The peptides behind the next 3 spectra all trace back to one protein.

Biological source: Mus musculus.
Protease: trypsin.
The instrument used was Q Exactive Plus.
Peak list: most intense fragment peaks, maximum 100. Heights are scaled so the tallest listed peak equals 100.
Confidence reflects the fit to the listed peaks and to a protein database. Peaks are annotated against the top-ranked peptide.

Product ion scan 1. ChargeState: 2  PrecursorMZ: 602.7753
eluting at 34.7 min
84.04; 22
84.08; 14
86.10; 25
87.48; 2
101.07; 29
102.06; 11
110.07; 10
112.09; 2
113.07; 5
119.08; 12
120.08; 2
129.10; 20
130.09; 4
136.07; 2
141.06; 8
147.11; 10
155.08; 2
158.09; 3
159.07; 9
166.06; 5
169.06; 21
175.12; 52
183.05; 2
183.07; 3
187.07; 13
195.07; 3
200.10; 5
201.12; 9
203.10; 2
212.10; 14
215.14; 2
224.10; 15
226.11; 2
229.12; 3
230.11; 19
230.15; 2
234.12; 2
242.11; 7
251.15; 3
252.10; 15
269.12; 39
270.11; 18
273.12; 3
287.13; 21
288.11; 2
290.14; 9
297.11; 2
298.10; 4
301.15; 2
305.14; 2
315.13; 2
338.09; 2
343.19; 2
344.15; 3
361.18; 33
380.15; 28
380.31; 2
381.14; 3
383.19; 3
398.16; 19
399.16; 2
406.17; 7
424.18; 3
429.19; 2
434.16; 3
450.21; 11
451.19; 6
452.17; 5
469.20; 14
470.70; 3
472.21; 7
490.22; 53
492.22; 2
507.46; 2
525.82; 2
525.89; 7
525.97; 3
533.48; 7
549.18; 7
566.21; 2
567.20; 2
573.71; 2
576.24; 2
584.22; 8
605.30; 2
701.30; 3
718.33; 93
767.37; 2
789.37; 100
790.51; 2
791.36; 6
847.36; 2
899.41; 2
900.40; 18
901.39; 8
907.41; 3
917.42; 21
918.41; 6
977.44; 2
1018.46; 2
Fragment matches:
y1: 175.12
y2: 290.14
y3: 361.18
y4: 490.22
y6: 718.33
y7: 789.37
y8: 917.42
b2: 187.07
b3: 288.11
y1-NH3: 158.09
y2-NH3: 273.12
y3-NH3: 344.15
y4-H2O: 472.21
y6-NH3: 701.30
y8-NH3: 900.40
y8-H2O 2+: 450.21
b2-H2O: 169.06
b3-H2O: 270.11
b4-H2O: 398.16
b5-H2O: 469.20
a1: 102.06
a2: 159.07
QA internal: 200.10
DI-CO internal: 201.12
TQ-H2O internal: 212.10
DI internal: 229.12
TQ internal: 230.11
GTQ-H2O internal: 269.12
GTQ internal: 287.13
TQA internal: 301.15
QAD internal: 315.13
ADIE internal: 429.19
E-H2O immonium: 84.04
L/I immonium: 86.10
Q immonium: 101.07
R-NH3 immonium: 112.09
First choice: EGTQADIEADR [firm]

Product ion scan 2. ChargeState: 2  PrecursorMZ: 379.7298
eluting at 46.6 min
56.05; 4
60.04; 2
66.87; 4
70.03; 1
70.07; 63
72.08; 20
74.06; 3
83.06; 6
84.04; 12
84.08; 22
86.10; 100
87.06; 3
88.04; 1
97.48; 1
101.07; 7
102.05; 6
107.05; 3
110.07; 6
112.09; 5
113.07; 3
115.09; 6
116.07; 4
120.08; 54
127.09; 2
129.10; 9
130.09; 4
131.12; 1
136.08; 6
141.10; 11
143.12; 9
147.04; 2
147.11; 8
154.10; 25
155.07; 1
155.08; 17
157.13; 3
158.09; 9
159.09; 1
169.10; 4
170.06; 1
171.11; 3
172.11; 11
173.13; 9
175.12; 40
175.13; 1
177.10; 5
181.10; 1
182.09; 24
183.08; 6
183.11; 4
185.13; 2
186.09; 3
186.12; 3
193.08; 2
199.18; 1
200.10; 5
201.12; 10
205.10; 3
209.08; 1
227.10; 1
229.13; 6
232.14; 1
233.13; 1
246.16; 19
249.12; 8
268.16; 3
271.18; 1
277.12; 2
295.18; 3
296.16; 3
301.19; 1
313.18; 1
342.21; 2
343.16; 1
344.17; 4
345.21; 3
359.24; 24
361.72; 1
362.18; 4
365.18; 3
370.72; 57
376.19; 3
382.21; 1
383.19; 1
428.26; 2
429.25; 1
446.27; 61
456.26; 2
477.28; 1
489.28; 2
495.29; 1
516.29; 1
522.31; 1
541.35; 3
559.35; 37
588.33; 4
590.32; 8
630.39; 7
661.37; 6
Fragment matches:
y1: 175.12
y2: 246.16
y3: 359.24
y4: 446.27
y5: 559.35
y6: 630.39
b2: 200.10
b3: 313.18
y1-NH3: 158.09
y2-NH3: 229.13
y3-NH3: 342.21
y4-H2O: 428.26
y4-NH3: 429.25
y5-H2O: 541.35
y5-H2O 2+: 271.18
b2-H2O: 182.09
b2-NH3: 183.08
b3-H2O: 295.18
b3-NH3: 296.16
b4-H2O: 382.21
b4-NH3: 383.19
b5-H2O: 495.29
a1: 101.07
a2: 172.11
parent-H2O 2+: 370.72
AL-CO internal: 157.13
LS-CO internal: 173.13
LS-H2O internal: 183.11
AL internal: 185.13
LS internal: 201.12
S immonium: 60.04
Q-NH3 immonium: 84.04
L/I immonium: 86.10
R-NH3 immonium: 112.09
First choice: QALSLAR [firm]

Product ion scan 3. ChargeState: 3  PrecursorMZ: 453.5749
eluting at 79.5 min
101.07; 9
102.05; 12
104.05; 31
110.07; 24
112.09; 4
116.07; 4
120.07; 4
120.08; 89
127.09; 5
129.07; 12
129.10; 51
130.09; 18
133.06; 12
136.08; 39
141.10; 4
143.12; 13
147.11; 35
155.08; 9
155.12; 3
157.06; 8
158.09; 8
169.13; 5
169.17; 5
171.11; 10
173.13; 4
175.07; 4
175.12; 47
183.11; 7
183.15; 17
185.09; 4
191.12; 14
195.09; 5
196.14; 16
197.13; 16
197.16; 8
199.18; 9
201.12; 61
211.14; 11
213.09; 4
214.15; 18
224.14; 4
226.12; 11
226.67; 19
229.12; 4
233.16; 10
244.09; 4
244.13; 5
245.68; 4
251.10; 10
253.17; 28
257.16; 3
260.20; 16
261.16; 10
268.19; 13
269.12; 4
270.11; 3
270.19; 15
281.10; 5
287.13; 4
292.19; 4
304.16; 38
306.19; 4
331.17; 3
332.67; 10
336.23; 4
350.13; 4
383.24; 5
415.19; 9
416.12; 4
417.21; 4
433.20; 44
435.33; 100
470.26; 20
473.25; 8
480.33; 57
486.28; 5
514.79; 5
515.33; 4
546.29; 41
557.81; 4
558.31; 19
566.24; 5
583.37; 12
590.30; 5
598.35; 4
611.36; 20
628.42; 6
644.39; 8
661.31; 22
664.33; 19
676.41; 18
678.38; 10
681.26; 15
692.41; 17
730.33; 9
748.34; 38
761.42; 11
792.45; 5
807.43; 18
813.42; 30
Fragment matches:
y1: 175.12
y2: 304.16
y3: 433.20
y4: 546.29
y5: 661.31
y6: 748.34
b2: 270.19
b4: 480.33
b5: 611.36
b5 2+: 306.19
b7: 813.42
y1-NH3: 158.09
y2-NH3: 287.13
y3-H2O: 415.19
y6-H2O: 730.33
b2-NH3: 253.17
b2-NH3 2+: 127.09
a5: 583.37
E immonium: 102.05
M immonium: 104.05
R-NH3 immonium: 112.09
First choice: LRPLMSDLEER [firm]

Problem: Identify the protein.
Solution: Laminin subunit gamma-2 (Lamc2, Q61092).

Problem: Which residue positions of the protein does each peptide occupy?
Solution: QALSLAR (790-796), EGTQADIEADR (833-843), LRPLMSDLEER (1136-1146).

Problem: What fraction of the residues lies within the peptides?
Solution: Residues covered: 29; residues in the protein: 1191; coverage: 2%.